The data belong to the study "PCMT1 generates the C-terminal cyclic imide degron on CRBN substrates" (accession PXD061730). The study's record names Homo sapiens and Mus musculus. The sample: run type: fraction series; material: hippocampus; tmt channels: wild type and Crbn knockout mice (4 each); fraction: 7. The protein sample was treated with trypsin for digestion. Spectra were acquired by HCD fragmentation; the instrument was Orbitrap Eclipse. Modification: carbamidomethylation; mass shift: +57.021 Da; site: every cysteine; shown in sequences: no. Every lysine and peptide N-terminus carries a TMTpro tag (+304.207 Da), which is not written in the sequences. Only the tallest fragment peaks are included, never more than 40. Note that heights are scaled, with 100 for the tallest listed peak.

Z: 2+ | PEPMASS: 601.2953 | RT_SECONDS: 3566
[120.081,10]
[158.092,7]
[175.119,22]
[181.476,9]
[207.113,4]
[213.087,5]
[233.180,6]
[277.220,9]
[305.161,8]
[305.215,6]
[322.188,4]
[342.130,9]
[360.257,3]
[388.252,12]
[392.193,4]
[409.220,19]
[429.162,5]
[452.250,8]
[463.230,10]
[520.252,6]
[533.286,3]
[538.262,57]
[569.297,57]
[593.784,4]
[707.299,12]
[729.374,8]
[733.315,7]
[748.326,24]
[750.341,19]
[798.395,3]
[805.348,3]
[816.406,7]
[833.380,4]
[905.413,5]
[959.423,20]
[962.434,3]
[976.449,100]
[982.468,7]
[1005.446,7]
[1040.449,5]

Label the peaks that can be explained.
175.119 → y1 +R
322.188 → y2 +F
409.220 → y3 +S
538.262 → y4 +E
750.341 → y6 +PD
452.250 → b1 +M(+15.99)
158.092 → y1-NH3
305.161 → y2-NH3
392.193 → y3-NH3
520.252 → y4-H2O
733.315 → y6-NH3
729.374 → b4-CH4SO
816.406 → b5-CH4SO
569.297 → precursor-CH4SO^2+
342.130 → int(PDE)
429.162 → int(PDES)
120.081 → Imm-F
305.215 → whole tag

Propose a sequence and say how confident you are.
M(+15.99)PDESFR (prob. 0.99)

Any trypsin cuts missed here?
It has none.